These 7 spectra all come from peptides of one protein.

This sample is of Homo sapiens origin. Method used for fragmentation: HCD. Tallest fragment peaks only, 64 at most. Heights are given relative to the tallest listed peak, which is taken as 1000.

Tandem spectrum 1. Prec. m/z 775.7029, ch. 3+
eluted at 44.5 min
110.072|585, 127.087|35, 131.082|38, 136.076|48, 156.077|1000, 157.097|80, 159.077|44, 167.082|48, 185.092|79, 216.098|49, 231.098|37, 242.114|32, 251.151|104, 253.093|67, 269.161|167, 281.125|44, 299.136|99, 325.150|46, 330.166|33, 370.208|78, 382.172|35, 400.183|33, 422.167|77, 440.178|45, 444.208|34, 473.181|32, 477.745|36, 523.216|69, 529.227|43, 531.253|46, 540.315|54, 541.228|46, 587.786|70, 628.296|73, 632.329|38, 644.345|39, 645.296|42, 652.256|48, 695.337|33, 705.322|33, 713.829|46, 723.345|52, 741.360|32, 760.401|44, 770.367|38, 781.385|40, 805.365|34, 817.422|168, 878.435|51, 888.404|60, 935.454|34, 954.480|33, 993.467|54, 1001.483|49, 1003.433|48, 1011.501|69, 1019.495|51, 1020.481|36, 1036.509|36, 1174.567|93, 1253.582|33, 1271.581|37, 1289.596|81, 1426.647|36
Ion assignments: 156.077 = y1, 269.161 = y2, 370.208 = y3, 540.315 = y5, 760.401 = y7, 817.422 = y8, 954.480 = y9, 477.745 = y9++, 1011.501 = y10, 1174.567 = y11, 587.786 = y11++, 1289.596 = y12, 645.296 = y12++, 1426.647 = y13, 713.829 = y13++, 770.367 = y14++, 159.077 = b2, 1036.509 = b10, 251.151 = y2-H2O, 1271.581 = y12-H2O, 705.322 = y13-NH3++, 325.150 = b4-H2O, 440.178 = b5-NH3, 541.228 = b6-NH3, 131.082 = a2, 157.097 = int. PS-CO, 167.082 = int. PS-H2O, 185.092 = int. PS, 216.098 = int. NT, 231.098 = int. TE, 242.114 = int. GPS, 253.093 = int. HN[Deamidated], 281.125 = int. PSN-H2O, 299.136 = int. PSN, 330.166 = int. TEV, 400.183 = int. PSNT, 444.208 = int. NTEV, 473.181 = int. HN[Deamidated]YG, 529.227 = int. PSNTE, 628.296 = int. PSNTEV, 110.072 = immonium H, 136.076 = immonium Y
Rank 1: TGPSNTEVIHN[Deamidated]YGHGGYGLTIH (99%)

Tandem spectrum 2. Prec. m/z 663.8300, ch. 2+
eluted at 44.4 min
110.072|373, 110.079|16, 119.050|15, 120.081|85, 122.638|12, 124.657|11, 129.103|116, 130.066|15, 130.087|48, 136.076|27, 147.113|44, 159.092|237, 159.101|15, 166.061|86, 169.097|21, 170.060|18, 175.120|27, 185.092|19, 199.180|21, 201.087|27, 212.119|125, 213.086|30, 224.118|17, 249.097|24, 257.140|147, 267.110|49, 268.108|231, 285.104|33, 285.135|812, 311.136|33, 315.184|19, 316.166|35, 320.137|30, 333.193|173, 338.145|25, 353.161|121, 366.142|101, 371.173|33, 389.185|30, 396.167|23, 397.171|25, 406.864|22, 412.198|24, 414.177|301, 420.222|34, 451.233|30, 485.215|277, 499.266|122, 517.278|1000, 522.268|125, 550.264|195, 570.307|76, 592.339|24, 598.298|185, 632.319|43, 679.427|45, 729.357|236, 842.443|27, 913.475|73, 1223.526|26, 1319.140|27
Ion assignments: 147.113 = y1, 333.193 = y2, 420.222 = y3, 517.278 = y4, 729.357 = y6, 842.443 = y7, 913.475 = y8, 285.135 = b2, 414.177 = b3, 485.215 = b4, 598.298 = b5, 129.103 = y1-H2O, 130.087 = y1-NH3, 315.184 = y2-H2O, 316.166 = y2-NH3, 499.266 = y4-H2O, 396.167 = b3-H2O, 257.140 = a2, 570.307 = a5, 185.092 = int. PS, 201.087 = int. EA, 213.086 = int. PD, 249.097 = int. HE-H2O, 267.110 = int. HE, 320.137 = int. HEA-H2O, 338.145 = int. HEA, 353.161 = int. PSW-H2O, 371.173 = int. PSW, 397.171 = int. PDPS, 451.233 = int. HEAI, 110.072 = immonium H, 120.081 = immonium F, 159.092 = immonium W
Rank 1: FHEAIPDPSWK (99%)

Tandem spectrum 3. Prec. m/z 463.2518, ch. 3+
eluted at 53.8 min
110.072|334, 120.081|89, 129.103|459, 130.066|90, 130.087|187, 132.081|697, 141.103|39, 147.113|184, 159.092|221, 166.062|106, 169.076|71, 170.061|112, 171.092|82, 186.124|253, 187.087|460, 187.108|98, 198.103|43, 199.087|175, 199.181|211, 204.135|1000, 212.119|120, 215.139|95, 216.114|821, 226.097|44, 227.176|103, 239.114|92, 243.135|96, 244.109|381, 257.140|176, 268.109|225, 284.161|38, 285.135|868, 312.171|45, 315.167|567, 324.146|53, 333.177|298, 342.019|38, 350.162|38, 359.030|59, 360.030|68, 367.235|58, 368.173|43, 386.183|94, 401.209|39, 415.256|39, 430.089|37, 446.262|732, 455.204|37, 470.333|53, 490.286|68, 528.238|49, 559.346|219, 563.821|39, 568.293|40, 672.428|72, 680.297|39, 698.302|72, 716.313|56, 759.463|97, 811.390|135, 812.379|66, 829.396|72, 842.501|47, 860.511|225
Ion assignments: 147.113 = y1, 204.135 = y2, 333.177 = y3, 446.262 = y4, 559.346 = y5, 672.428 = y6, 759.463 = y7, 860.511 = y8, 244.109 = b2, 528.238 = b4, 716.313 = b6, 829.396 = b7, 129.103 = y1-H2O, 130.087 = y1-NH3, 186.124 = y2-H2O, 187.108 = y2-NH3, 315.167 = y3-H2O, 842.501 = y8-H2O, 490.286 = y9-H2O++, 563.821 = y10-H2O++, 226.097 = b2-H2O, 698.302 = b6-H2O, 811.390 = b7-H2O, 216.114 = a2, 199.181 = int. LI-CO, 215.139 = int. LE-CO, 227.176 = int. LI, 239.114 = int. HT, 243.135 = int. LE, 257.140 = int. FH-CO, 285.135 = int. FH, 368.173 = int. FHT-H2O, 386.183 = int. FHT, 415.256 = int. TSLI, 110.072 = immonium H, 120.081 = immonium F, 159.092 = immonium W
Rank 1: GWFHTSLILEGK (99%)

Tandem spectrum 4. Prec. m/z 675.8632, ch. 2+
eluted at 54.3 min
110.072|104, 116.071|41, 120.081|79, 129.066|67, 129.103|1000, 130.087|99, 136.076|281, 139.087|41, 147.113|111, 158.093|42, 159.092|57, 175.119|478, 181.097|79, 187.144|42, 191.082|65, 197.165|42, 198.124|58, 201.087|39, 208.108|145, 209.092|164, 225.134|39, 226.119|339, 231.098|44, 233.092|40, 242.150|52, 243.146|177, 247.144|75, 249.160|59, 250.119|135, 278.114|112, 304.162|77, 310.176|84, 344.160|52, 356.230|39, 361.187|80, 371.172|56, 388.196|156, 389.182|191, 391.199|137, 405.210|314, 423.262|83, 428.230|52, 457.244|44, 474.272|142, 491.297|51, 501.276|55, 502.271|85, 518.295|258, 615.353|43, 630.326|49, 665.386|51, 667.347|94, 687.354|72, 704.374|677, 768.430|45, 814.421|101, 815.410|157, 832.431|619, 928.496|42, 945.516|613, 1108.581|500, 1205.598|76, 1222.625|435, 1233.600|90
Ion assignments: 175.119 = y1, 304.162 = y2, 405.210 = y3, 518.295 = y4, 704.374 = y5, 832.431 = y6, 945.516 = y7, 1108.581 = y8, 1222.625 = y9, 243.146 = b2, 158.093 = y1-NH3, 687.354 = y5-NH3, 814.421 = y6-H2O, 1205.598 = y9-NH3, 225.134 = b2-H2O, 226.119 = b2-NH3, 388.196 = b3-H2O, 389.182 = b3-NH3, 502.271 = b4-NH3, 630.326 = b5-NH3, 667.347 = precursor-NH3++, 231.098 = int. TE, 242.150 = int. LQ, 250.119 = int. NY-CO, 278.114 = int. NY, 391.199 = int. NYL, 428.230 = int. LQW, 136.076 = immonium Y, 159.092 = immonium W
Rank 1: KNYLQWLTER (99%)

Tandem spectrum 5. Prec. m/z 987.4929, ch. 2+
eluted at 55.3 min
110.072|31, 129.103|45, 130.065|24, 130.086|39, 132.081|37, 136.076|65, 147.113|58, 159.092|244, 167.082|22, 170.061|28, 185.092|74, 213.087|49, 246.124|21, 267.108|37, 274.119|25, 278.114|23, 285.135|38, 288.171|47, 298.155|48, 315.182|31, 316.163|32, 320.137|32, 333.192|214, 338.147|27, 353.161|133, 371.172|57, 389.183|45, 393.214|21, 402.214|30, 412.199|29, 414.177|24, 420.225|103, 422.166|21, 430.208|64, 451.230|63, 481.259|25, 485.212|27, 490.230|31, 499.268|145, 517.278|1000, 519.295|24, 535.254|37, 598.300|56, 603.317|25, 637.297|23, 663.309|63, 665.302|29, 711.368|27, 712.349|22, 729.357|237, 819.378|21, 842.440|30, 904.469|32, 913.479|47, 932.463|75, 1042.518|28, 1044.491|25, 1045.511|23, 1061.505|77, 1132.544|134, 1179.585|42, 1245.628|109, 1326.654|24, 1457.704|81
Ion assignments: 147.113 = y1, 333.192 = y2, 420.225 = y3, 517.278 = y4, 729.357 = y6, 842.440 = y7, 913.479 = y8, 1042.518 = y9, 1179.585 = y10, 1326.654 = y11, 535.254 = b5, 932.463 = b8, 1061.505 = b9, 1132.544 = b10, 1245.628 = b11, 1457.704 = b13, 129.103 = y1-H2O, 130.086 = y1-NH3, 315.182 = y2-H2O, 316.163 = y2-NH3, 402.214 = y3-H2O, 499.268 = y4-H2O, 711.368 = y12-H2O++, 904.469 = a8, 167.082 = int. PS-H2O, 185.092 = int. PS, 213.087 = int. PD, 246.124 = int. SW-CO, 267.108 = int. HE, 274.119 = int. SW, 278.114 = int. YN, 285.135 = int. FH, 320.137 = int. HEA-H2O, 338.147 = int. HEA, 353.161 = int. PSW-H2O, 371.172 = int. PSW, 414.177 = int. FHE, 422.166 = int. SGYN, 451.230 = int. HEAI, 485.212 = int. FHEA, 110.072 = immonium H, 136.076 = immonium Y, 159.092 = immonium W
Rank 1: ISGYNLFHEAIPDPSWK (99%)

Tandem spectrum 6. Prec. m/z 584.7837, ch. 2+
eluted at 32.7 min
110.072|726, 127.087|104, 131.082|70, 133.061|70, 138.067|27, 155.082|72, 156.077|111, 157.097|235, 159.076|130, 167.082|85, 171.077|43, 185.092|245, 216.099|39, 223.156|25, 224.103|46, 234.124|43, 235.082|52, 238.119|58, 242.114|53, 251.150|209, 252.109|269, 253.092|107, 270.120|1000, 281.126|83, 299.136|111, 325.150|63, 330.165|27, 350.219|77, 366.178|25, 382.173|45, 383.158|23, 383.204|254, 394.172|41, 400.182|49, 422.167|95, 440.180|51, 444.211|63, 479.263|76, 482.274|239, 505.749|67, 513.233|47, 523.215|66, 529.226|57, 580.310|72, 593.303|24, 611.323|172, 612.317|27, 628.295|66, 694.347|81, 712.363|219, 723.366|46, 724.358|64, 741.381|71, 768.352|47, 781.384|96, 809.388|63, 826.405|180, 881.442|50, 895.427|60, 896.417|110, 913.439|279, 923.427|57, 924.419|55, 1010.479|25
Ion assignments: 133.061 = y1, 270.120 = y2, 383.204 = y3, 482.274 = y4, 712.363 = y6, 826.405 = y7, 913.439 = y8, 505.749 = y9++, 159.076 = b2, 252.109 = y2-H2O, 253.092 = y2-NH3, 366.178 = y3-NH3, 593.303 = y5-H2O, 694.347 = y6-H2O, 809.388 = y7-NH3, 895.427 = y8-H2O, 896.417 = y8-NH3, 238.119 = b3-H2O, 325.150 = b4-H2O, 440.180 = b5-NH3, 768.352 = b8-H2O, 881.442 = b9-H2O, 131.082 = a2, 127.087 = int. GP-CO, 155.082 = int. GP, 157.097 = int. PS-CO, 167.082 = int. PS-H2O, 185.092 = int. PS, 216.099 = int. NT, 223.156 = int. IH-CO, 224.103 = int. GPS-H2O, 242.114 = int. GPS, 251.150 = int. IH, 281.126 = int. PSN-H2O, 299.136 = int. PSN, 330.165 = int. TEV, 350.219 = int. VIH, 400.182 = int. PSNT, 444.211 = int. NTEV, 479.263 = int. EVIH, 529.226 = int. PSNTE, 628.295 = int. PSNTEV, 110.072 = immonium H
Rank 1: TGPSNTEVIHN (99%)

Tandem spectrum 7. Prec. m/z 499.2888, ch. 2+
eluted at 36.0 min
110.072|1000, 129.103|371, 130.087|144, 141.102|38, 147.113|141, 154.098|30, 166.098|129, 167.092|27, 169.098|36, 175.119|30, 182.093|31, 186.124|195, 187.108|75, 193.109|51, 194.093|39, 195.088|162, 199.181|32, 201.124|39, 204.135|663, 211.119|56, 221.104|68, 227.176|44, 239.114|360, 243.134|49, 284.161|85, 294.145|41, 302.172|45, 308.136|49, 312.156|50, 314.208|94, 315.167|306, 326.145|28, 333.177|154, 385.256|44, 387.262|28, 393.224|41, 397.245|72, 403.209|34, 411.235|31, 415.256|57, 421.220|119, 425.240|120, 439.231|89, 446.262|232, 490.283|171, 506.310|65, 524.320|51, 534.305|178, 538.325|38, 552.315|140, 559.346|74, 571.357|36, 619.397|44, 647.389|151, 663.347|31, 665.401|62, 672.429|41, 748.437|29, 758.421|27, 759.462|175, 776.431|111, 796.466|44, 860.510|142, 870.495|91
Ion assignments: 147.113 = y1, 204.135 = y2, 333.177 = y3, 446.262 = y4, 559.346 = y5, 672.429 = y6, 759.462 = y7, 860.510 = y8, 239.114 = b2, 326.145 = b3, 439.231 = b4, 552.315 = b5, 665.401 = b6, 129.103 = y1-H2O, 130.087 = y1-NH3, 186.124 = y2-H2O, 187.108 = y2-NH3, 315.167 = y3-H2O, 221.104 = b2-H2O, 308.136 = b3-H2O, 421.220 = b4-H2O, 534.305 = b5-H2O, 647.389 = b6-H2O, 776.431 = b7-H2O, 211.119 = a2, 411.235 = a4, 524.320 = a5, 490.283 = precursor-H2O++, 199.181 = int. LI-CO, 201.124 = int. SL, 227.176 = int. LI, 243.134 = int. LE, 284.161 = int. TSL-H2O, 302.172 = int. TSL, 314.208 = int. SLI, 415.256 = int. TSLI, 110.072 = immonium H
Rank 1: HTSLILEGK (99%)

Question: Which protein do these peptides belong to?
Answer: D-amino-acid oxidase (DAO, P14920).

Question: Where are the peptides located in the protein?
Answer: ISGYNLFHEAIPDPSWK (92-108), FHEAIPDPSWK (98-108), GWFHTSLILEGK (131-142), HTSLILEGK (134-142), KNYLQWLTER (142-151), TGPSNTEVIHN (298-308), TGPSNTEVIHNYGHGGYGLTIH (298-319).

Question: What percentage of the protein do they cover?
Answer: 17% (60 of 347 residues).